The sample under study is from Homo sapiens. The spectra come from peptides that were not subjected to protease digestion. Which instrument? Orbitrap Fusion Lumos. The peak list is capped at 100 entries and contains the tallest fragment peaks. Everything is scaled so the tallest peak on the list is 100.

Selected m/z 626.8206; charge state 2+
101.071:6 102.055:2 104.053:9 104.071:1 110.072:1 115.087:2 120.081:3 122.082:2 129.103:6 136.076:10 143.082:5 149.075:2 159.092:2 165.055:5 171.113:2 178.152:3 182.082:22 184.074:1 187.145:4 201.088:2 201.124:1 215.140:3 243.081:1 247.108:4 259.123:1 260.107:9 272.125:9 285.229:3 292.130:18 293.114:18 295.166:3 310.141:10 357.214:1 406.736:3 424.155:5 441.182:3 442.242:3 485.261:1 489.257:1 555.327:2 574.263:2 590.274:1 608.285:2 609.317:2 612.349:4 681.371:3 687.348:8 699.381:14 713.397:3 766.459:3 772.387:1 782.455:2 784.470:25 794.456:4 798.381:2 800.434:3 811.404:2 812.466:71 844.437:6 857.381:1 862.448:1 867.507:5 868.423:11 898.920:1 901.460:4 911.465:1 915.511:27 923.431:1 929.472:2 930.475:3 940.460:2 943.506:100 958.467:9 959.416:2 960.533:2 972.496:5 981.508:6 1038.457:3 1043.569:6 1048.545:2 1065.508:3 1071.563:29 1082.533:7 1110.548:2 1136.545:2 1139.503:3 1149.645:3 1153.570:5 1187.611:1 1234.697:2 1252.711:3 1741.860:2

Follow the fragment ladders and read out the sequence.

Given a precursor m/z of 626.8206 and a charge of 2+, the neutral mass equals 1251.627 Da.

y series, C-terminal residue first, counted from water plus a proton (19.018):
y1 182.082: +163.064 = Y
y2 310.141: +128.059 = Q
y3 441.182: +131.041 = M
y(n) 811.404: +370.222 = residues not identified by this step
y(n) 1082.533: +271.129 = perhaps D + R (order unknown)
y(n) 1153.570: +71.037 = A
Subtract the last y ion from the whole peptide (MH+): 99.06 = V

The b series goes from the N-terminus, and its starting value is a proton (1.007):
b2 171.113: +170.106 = perhaps A + V, or G + L/I (order unknown)
b4 442.242: +271.129 = perhaps D + R (order unknown)
b5 555.327: +113.085 = L/I
b6 612.349: +57.022 = G
b7 699.381: +87.032 = S
b8 812.466: +113.085 = L/I
b9 943.506: +131.040 = M
b10 1071.563: +128.057 = Q
From the final b ion to the whole peptide (MH+ minus water): 163.06 = Y

So far the sequence reads VA<271.129>LGSLMQY, with masses in place of the unread parts. Leu and Ile weigh the same, so both are written L.

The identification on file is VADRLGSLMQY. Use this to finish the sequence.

Gap 271.129 -> DR (271.128)
Its calculated mass is 1251.628 Da, and the precursor gives 1251.627.

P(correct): 99%
Annotation: Q immonium (101.071), M immonium (104.053), Y immonium (136.076), b2 (171.113), y1 (182.082), int SL (201.124), int MQ (260.107), y2-18 (292.130), y2-17 (293.114), y2 (310.141), b8^2 (406.736), y3-17 (424.155), y3 (441.182), b4 (442.242), b5 (555.327), b6 (612.349), b7-18 (681.371), b7 (699.381), a8 (784.470), b8-18 (794.456), y7 (811.404), b8 (812.466), a9 (915.511), b9 (943.506), a10 (1043.569), y9-17 (1065.508), b10 (1071.563), y9 (1082.533), y10-17 (1136.545), y10 (1153.570)